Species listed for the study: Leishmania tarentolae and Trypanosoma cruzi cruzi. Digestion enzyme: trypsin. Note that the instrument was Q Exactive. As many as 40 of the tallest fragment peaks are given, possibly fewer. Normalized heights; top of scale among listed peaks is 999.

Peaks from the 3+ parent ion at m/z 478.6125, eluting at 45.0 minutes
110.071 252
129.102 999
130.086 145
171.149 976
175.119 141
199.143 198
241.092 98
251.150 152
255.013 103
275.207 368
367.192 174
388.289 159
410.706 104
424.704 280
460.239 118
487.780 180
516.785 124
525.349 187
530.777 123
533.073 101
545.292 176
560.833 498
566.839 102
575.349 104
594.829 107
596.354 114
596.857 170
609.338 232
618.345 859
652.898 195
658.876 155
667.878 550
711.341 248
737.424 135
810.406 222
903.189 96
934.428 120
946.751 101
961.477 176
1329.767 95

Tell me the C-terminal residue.
K (lysine).

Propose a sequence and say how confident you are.
VVDNRLPDHLKK (near certain)

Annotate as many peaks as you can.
[(275.207, "y2+"), (388.289, "y3+"), (525.349, "y4+"), (737.424, "y6+"), (560.833, "y9++"), (618.345, "y10++"), (667.878, "y11++"), (199.143, "b2+"), (129.102, "y1-H2O+"), (130.086, "y1-NH3+"), (609.338, "y10-H2O++"), (658.876, "y11-H2O++"), (171.149, "a2+"), (251.150, "internal HL"), (110.071, "Imm-H")]

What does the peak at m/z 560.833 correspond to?
The peak at m/z 560.833 is the ion y9++, which here means the last 9 residues (NRLPDHLKK), charge 2+.